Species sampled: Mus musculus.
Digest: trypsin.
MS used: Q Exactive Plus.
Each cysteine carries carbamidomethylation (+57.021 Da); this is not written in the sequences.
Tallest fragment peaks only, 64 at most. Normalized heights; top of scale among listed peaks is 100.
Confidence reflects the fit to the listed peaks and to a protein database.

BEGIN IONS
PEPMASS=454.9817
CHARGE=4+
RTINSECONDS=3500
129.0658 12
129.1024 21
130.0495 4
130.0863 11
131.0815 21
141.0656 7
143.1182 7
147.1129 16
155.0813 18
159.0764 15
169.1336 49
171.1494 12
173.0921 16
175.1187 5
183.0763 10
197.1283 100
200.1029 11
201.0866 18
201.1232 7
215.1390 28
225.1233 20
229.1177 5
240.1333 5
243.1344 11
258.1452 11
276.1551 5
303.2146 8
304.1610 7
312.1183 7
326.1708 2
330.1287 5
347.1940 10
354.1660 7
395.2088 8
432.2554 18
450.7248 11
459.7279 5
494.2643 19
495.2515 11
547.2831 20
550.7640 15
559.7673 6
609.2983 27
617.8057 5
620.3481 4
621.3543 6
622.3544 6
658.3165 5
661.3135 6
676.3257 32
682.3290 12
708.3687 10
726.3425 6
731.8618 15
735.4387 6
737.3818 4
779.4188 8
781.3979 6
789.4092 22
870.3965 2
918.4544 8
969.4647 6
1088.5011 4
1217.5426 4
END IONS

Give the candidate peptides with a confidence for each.
ASPVVEERPDKDFAEK 0.99

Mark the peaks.
y1 147.11, y2 276.16, y3 347.19, y4 494.26, y6 737.38, y10^2 617.81, y11^2 682.33, y12^2 731.86, y13^2 781.40, b2 159.08, y1-H2O 129.10, y1-NH3 130.09, y2-H2O 258.15, b2-H2O 141.07, a2 131.08, precursor-NH3^4 450.72